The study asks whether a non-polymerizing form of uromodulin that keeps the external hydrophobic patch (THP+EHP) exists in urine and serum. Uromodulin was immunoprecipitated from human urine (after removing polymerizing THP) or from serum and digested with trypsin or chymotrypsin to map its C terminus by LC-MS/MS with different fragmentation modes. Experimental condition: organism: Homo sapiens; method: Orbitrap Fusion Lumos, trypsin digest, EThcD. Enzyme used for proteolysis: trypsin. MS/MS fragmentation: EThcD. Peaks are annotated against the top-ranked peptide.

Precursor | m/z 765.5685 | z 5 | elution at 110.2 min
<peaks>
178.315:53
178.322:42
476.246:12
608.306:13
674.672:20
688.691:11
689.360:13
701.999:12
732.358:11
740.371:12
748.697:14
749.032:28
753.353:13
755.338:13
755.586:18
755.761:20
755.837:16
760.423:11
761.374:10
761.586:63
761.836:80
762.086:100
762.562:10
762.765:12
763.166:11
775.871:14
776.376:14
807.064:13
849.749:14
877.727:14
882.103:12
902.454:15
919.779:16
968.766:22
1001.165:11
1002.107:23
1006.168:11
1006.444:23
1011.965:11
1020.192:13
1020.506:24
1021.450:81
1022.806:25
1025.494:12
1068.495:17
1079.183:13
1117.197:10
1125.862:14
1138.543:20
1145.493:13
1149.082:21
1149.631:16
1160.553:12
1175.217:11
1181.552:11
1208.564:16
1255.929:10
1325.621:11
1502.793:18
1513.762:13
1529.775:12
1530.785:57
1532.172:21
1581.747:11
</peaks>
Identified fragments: c5+ (476.246), z12++ (732.358), y12++ (740.371), z18+++ (748.697), z18+++ isotope (749.032), c7+ (753.353), z7+ (760.423), z13++ (775.871), z13++ isotope (776.376), z15++ (902.454), z23+++ (919.779), c10+ (1068.495), z27+++ (1079.183), z28+++ (1117.197), c29+++ (1125.862), c21++ (1181.552), c31+++ (1208.564), c15+ (1581.747)
Interpretation: SDKAGNYDLSNLQSANYYRPSWTETWRPGFTAK
Est. probability: 0.90
Other possibilities: -
Modifications: none | Theoretical neutral mass: 3822.8027 Da | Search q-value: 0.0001